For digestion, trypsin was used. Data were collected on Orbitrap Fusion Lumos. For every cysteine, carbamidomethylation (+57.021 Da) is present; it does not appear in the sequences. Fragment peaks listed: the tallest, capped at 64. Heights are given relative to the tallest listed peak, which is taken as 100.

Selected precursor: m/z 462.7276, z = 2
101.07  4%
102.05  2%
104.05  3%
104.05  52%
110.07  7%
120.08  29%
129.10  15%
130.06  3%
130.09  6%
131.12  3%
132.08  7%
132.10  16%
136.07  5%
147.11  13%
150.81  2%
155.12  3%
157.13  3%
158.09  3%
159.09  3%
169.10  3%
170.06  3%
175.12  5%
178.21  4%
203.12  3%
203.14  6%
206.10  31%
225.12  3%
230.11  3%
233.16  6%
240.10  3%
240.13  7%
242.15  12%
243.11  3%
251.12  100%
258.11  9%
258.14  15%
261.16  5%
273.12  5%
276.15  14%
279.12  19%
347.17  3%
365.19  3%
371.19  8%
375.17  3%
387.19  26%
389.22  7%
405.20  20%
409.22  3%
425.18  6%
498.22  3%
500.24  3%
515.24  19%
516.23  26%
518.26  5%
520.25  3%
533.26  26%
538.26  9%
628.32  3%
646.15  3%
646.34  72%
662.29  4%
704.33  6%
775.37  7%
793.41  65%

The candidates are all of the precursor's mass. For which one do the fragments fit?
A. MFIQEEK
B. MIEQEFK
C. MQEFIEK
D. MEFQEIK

Candidate A, MFIQEEK.

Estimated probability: 99%
Peaks accounted for: y1 +K (147.11) | y2 +E (276.15) | y3 +E (405.20) | y4 +Q (533.26) | y5 +I (646.34) | y6 +F (793.41) | b2 +MF (279.12) | b4 +IQ (520.25) | y1-H2O (129.10) | y1-NH3 (130.09) | y2-H2O (258.14) | y4-H2O (515.24) | y4-NH3 (516.23) | y5-H2O (628.32) | a2 (251.12) | internal-QE-CO (230.11) | internal-FI-CO (233.16) | internal-QE-H2O (240.10) | internal-IQ (242.15) | internal-QE (258.11) | internal-FI (261.16) | internal-IQE (371.19) | internal-FIQ (389.22) | internal-IQEE (500.24) | internal-FIQE (518.26) | Imm-Q (101.07) | Imm-E (102.05) | Imm-M (104.05) | Imm-F (120.08)